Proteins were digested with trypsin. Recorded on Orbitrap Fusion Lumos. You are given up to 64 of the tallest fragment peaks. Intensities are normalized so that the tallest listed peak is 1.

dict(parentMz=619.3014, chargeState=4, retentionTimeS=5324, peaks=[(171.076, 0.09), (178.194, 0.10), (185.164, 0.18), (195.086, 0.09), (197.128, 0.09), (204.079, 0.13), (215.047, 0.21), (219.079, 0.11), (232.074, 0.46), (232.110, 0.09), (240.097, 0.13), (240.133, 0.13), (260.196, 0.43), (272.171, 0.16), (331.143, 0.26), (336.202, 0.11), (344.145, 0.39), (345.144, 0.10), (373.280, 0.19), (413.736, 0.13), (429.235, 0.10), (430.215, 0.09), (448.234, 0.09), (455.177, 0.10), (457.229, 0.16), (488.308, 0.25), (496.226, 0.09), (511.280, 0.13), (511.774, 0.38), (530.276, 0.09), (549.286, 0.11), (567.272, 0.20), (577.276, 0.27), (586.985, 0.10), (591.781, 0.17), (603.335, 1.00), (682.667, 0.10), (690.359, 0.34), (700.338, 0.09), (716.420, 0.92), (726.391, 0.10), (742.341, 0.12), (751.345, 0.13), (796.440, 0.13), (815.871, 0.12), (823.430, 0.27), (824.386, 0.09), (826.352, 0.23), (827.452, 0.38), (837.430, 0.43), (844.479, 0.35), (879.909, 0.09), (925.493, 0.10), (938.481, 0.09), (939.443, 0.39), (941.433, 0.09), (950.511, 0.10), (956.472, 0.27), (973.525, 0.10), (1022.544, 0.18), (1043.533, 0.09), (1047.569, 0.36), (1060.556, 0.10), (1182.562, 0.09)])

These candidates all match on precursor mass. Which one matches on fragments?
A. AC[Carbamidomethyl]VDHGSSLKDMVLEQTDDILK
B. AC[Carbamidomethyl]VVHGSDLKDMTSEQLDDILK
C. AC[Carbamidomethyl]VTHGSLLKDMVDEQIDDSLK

B, that is, AC[Carbamidomethyl]VVHGSDLKDMTSEQLDDILK.

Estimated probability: 99%
Peak identities: int(HG) = 195.086 | a2 = 204.079 | b2 = 232.074 | y2 = 260.196 | b3 = 331.143 | int(VVH) = 336.202 | int(LDD) = 344.145 | int(SEQ) = 345.144 | y3 = 373.280 | y7-H2O 2+ = 413.736 | b4 = 430.215 | int(LDDI) = 457.229 | y4 = 488.308 | b5 = 567.272 | b11 2+ = 591.781 | y5 = 603.335 | y6 = 716.420 | b14-H2O 2+ = 742.341 | b14 2+ = 751.345 | b15 2+ = 815.871 | b8 = 826.352 | y7-NH3 = 827.452 | y7 = 844.479 | b16 2+ = 879.909 | b9 = 939.443 | y8 = 973.525 | y9-NH3 = 1043.533 | y9 = 1060.556 | b11 = 1182.562
Probable co-eluting peptide: VLGHFEKPLFLELC[Carbamidomethyl]R (3+, m/z 620.01): y3 = 448.234 | y4 = 577.276 | y5 = 690.359 | y6 = 837.430 | y7 = 950.511 | y8 = 1047.569